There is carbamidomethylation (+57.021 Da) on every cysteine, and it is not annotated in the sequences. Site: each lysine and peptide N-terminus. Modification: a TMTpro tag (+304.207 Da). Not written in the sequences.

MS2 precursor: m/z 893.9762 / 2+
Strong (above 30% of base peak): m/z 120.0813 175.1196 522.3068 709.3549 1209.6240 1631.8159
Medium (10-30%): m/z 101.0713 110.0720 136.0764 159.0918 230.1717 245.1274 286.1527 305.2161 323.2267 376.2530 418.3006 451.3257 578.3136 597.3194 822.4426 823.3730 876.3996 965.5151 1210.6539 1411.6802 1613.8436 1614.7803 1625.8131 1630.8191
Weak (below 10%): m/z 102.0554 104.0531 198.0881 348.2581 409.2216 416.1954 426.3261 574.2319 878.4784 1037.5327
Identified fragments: y1 +R 175.12; y3 +FS 409.22; y4 +L 522.31; y7 +QLD 878.48; y8 +S 965.52; b1 +A 376.25; b3 +SD 578.31; b4 +M 709.35; b5 +L 822.44; b7 +SQ 1037.53; y2-NH3 245.13; a1 348.26; imm Q 101.07; imm M 104.05; imm F 120.08; intact tag 305.22
Call: ASDMLSQLDLFSR, probability 0.99
Calculated monoisotopic mass: 1785.9256 Da; Precursor error: +6.9 ppm; Share of listed intensity explained: 45%; Bonds covered: 9 of 12; From protein: Immunoglobulin-binding protein 1b (Igbp1b, Q9QZ29); Neutral mass: 1785.938 Da; Order not shown by the fragments: S2-D3, L8-D9, F11-S12

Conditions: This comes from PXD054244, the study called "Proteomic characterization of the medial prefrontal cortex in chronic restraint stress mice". Sample: Mus musculus. Conditions of this sample: material: medial prefrontal cortex. The sample was digested using trypsin. The mass spectrometer was Orbitrap Fusion Lumos.